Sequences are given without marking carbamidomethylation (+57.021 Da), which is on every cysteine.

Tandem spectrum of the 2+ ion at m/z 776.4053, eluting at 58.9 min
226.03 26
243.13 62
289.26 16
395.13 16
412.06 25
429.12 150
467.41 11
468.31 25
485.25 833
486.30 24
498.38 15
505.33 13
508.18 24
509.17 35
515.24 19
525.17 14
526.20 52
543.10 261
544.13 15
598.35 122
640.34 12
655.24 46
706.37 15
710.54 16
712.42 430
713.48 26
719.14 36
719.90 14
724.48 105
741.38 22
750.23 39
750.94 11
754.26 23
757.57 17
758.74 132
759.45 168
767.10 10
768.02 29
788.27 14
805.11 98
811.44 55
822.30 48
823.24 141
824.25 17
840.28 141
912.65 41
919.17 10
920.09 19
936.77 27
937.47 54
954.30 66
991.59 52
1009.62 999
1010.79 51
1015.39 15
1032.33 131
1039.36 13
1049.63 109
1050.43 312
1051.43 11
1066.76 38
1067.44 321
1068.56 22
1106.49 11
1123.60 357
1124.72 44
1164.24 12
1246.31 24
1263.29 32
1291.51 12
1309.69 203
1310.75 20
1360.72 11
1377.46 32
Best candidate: NQWNPTVNLPVNR 99%
PTMs: none; Molecular formula: C68H106N22O20; Calculated mass: 1550.7954 Da; Precursor error: +0.4 ppm; Matched intensity: 79%; Bond coverage: 7 of 12; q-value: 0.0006; Source protein: Tubuliform egg casing silk strands structural domain-containing protein (NPIL_571941, A0A8X6MY14); Protein positions: 41-53; Precursor neutral mass: 1550.796 Da; Residues the ladder does not order: N1-Q2, P5-T6, P10-R13
What each peak is:
b2-NH3+: 226.03
b2+: 243.13
b3-NH3+: 412.06
b3+: 429.12
y4-NH3+: 468.31
y4+: 485.25
y4+ isotope: 486.30
b4-NH3+: 526.20
b4+: 543.10
b4+ isotope: 544.13
y5+: 598.35
y11++: 655.24
y6+: 712.42
y6+ isotope: 713.48
b6+: 741.38
y7+: 811.44
b7-H2O+: 822.30
b7-NH3+: 823.24
b7-NH3+ isotope: 824.25
b7+: 840.28
b8-NH3+: 937.47
b8+: 954.30
y9-H2O+: 991.59
y9+: 1009.62
y9+ isotope: 1010.79
b9-H2O+: 1049.63
b9-NH3+: 1050.43
b9-NH3+ isotope: 1051.43
b9+: 1067.44
b9+ isotope: 1068.56
y10+: 1123.60
y10+ isotope: 1124.72
y11+: 1309.69
y11+ isotope: 1310.75

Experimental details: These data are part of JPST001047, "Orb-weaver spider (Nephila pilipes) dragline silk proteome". Sample: Nephila pilipes. Recorded for this sample: material: dragline silk. The protease used was trypsin. Spectra were acquired on LTQ Orbitrap. Fragment tolerance: 0.5 m/z.